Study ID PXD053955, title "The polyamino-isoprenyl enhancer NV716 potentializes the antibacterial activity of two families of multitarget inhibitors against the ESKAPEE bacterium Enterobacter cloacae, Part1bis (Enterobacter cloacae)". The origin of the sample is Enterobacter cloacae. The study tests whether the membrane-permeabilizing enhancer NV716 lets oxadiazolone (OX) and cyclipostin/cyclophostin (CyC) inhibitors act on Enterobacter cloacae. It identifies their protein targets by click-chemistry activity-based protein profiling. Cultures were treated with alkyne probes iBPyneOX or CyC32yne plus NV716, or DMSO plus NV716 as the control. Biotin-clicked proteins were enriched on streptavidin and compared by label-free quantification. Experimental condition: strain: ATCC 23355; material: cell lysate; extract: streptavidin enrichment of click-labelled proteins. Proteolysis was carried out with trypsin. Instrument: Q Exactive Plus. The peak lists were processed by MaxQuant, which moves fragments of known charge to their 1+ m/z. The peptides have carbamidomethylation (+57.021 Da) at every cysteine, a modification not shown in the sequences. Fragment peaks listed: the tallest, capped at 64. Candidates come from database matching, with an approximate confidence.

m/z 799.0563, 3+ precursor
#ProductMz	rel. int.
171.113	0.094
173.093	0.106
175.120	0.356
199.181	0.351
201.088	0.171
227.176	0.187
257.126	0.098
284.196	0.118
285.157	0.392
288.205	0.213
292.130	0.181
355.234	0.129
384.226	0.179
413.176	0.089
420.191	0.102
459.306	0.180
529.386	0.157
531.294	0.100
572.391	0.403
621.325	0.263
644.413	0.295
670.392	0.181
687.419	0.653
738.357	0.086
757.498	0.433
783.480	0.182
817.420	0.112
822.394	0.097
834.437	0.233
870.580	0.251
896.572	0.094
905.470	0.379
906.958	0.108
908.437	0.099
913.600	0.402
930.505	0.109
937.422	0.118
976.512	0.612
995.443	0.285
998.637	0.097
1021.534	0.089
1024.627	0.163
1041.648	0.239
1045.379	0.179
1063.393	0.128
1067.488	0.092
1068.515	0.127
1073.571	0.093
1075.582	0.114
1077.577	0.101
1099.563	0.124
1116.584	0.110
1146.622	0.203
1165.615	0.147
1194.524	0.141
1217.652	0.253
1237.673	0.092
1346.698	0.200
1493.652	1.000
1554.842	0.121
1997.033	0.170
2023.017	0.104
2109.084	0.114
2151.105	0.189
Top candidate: AETECQNTEYQQLLDIK(+43.01)IR
Match confidence: good
Chemical formula: C100H163N29O37S
Calculated monoisotopic mass: 2394.1485 Da
Explained intensity: 24%
Cleavages seen: 7 of 18
Source protein: Keratin, type I cytoskeletal 10 (KRT10, P13645)
Position in protein: 423-441
Protein's organism: Homo sapiens
Precursor neutral mass: 2394.147 Da
Fragment ions: 173.093 = a2; 175.120 = y1; 201.088 = b2; 288.205 = y2; 355.234 = QLL internal; 420.191 = YQQ internal; 459.306 = y3; 572.391 = y4; 670.392 = y5-NH3; 687.419 = y5; 783.480 = y6-NH3; 1024.627 = y8-NH3; 1041.648 = y8